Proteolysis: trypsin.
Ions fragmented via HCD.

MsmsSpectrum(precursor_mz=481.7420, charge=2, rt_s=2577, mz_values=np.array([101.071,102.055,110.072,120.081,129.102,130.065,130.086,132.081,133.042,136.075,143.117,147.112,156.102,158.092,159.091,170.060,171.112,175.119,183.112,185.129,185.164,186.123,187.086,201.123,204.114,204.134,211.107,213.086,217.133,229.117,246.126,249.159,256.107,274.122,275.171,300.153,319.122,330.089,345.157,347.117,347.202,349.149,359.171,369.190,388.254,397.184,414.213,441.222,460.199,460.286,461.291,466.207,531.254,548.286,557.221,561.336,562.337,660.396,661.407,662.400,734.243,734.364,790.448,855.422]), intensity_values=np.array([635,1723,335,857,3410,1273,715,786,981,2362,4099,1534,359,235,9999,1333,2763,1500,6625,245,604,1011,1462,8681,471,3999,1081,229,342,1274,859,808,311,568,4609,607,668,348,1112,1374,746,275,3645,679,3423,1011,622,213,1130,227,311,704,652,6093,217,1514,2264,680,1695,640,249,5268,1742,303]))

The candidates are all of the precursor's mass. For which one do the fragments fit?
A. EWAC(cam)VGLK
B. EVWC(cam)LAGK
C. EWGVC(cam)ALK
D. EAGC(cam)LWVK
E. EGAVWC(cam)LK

B, peptide EVWC(cam)LAGK. b and y ions matched: 1 for A, 7 for B, 1 for C, 1 for D and 1 for E.

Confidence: 99%
Fragment ions:
imm. W	159.09
a2	201.12
y5	548.29
y6	734.36
y3	275.17
y2	204.13
y6-NH3^2+	359.17
y4	388.25
y1-H2O	129.10
a1	102.06
y1	147.11
int(WC(cam))	347.12
b2	229.12
int(WC(cam)L)	460.20
int(C(cam)LA)	345.16
b2-H2O	211.11
y2-H2O	186.12
b3-H2O	397.18
imm. C(cam)	133.04
int(C(cam)L-CO)	246.13
y1-NH3	130.09
int(WC(cam)-CO)	319.12
y5-NH3	531.25
int(C(cam)L)	274.12
int(LA)	185.13
b4-H2O	557.22